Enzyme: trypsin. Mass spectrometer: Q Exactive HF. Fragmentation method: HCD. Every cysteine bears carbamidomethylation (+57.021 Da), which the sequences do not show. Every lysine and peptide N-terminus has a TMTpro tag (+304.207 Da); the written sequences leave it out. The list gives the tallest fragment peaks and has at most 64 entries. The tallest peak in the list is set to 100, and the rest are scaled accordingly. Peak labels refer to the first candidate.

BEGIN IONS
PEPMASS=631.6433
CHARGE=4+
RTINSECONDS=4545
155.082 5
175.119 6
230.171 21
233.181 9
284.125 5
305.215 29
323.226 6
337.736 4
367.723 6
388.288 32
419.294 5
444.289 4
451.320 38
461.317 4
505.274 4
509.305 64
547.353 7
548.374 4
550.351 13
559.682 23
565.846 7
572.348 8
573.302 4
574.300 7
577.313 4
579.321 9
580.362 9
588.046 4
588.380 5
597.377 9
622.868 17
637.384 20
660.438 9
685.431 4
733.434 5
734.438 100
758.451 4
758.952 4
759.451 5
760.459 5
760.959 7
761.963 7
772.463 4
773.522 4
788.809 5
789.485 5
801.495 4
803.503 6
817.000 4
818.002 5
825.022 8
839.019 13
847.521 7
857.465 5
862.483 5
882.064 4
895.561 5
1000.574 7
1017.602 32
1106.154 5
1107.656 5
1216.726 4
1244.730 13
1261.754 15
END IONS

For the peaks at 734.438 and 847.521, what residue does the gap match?
Gap of 113.083 observed, consistent with residue mass 113.084 for leucine or isoleucine (L/I).

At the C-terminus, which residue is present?
Lysine (K).

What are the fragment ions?
y1 +K = 451.320 | y2 +E = 580.362 | y3 +G = 637.384 | y4 +P = 734.438 | y4²⁺ = 367.723 | y5 +L = 847.521 | b1 +R = 461.317 | b4 +QLS = 789.485 | b6 +LD = 1017.602 | b6²⁺ = 509.305 | b7²⁺ +I = 565.846 | b8 +N = 1244.730 | b8²⁺ = 622.868 | b9²⁺ +K = 839.019 | b9³⁺ = 559.682 | b10²⁺ +L = 895.561 | b10³⁺ = 597.377 | b2-NH3 = 572.348 | b3-NH3 = 685.431 | b4-NH3 = 772.463 | b6-NH3 = 1000.574 | a8 = 1216.726 | int(PG) = 155.082 | int(PGE) = 284.125 | int(NK) = 547.353 | int(INK) = 660.438 | int(INKL) = 773.522 | intact tag = 305.215

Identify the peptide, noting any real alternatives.
RQLSLDINKLPGEK
Estimated confidence: high

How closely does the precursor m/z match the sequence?
Theoretical m/z = 631.6414, thus error = +3.0 ppm.

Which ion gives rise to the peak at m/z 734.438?
mz=734.438; ion=y4; description=the last 4 residues (PGEK), charge 1+

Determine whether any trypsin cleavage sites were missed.
Count: 2. Location: after R1 and K9.

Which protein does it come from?
Bromodomain-containing protein 4 (Brd4, Q9ESU6), residues 617 to 630; the same sequence is also encoded elsewhere (other genes: 1).